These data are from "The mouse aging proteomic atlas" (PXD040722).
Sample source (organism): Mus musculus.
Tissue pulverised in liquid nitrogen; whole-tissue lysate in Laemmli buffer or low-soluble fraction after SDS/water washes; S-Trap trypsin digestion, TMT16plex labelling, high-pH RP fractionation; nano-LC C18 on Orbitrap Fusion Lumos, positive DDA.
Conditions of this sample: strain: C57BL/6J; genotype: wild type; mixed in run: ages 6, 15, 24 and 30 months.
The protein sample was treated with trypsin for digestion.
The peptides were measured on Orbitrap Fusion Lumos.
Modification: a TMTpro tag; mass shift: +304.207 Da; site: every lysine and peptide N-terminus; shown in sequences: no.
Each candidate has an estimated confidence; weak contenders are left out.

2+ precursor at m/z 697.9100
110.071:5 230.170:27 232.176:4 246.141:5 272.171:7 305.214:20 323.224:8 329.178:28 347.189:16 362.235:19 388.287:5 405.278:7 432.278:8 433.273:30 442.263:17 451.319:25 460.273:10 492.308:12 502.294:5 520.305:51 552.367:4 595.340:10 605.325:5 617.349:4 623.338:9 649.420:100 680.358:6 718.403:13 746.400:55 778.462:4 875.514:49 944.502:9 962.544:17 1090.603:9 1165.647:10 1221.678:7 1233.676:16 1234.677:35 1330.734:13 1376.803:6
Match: GASPEPTK
Conf.: almost certain, 99%
Precursor error: -0.6 ppm | Backbone bonds with an ion: 7 of 7 | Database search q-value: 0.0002 | Protein: Actin filament-associated protein 1-like 1 (Afap1l1, Q8BZI0) | Location: 95-102 | Protein's organism: Mus musculus | Stretches of unproven order: none
Fragment ions: 305.214 tag ion; 362.235 b1; 405.278 a2; 433.273 b2; 451.319 y1; 492.308 a3; 502.294 b3-H2O; 520.305 b3; 552.367 y2; 649.420 y3; 718.403 a5; 746.400 b5; 778.462 y4; 875.514 y5; 944.502 b7; 962.544 y6